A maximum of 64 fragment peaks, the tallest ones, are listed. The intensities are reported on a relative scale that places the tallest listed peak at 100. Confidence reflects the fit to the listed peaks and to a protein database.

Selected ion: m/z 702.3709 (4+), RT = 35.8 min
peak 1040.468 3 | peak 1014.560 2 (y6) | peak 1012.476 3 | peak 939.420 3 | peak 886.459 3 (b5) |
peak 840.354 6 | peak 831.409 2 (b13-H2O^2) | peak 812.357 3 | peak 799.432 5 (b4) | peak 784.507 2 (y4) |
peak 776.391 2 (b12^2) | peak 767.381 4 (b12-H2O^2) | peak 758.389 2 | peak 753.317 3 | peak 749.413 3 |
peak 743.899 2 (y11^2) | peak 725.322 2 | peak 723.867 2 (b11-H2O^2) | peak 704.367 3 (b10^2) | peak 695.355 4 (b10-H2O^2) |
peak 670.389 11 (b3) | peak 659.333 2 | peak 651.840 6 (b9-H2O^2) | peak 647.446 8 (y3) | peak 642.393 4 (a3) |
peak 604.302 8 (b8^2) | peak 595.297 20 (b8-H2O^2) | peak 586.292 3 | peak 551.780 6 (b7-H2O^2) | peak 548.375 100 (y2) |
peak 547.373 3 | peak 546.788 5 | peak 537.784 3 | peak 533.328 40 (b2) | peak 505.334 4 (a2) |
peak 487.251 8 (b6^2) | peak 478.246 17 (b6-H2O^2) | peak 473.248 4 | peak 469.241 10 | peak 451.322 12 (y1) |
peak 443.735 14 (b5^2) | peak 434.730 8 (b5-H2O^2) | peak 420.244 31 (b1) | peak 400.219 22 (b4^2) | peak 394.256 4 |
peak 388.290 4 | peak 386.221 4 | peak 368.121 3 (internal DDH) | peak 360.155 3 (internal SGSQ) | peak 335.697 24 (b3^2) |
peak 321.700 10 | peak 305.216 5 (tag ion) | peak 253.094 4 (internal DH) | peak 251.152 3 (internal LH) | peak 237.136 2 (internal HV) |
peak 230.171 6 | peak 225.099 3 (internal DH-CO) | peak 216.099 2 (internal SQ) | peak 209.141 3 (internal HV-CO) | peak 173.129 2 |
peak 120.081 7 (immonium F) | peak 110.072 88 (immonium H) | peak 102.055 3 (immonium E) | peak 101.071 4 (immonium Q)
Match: (+304.21)-DLHESSFSLSGSQIDDHVPK(+304.21) 99%
Modifications: a TMTpro tag on the N-terminus and a TMTpro tag on K20
Calculated mass: 2805.4430 Da
Mass error: +4.1 ppm
Share of listed intensity explained: 85%
From protein: Dihydropyrimidinase-related protein 5 (Dpysl5, Q9EQF6)
Location: 527-546
Species: Mus musculus
Precursor neutral mass: 2805.454 Da
Residues the ladder does not order: F7-S8, G11-S12, Q13-I14

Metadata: Species sampled: Mus musculus. Experimental condition: material: medial prefrontal cortex. The enzyme used for digestion was trypsin. Spectra from Orbitrap Fusion Lumos.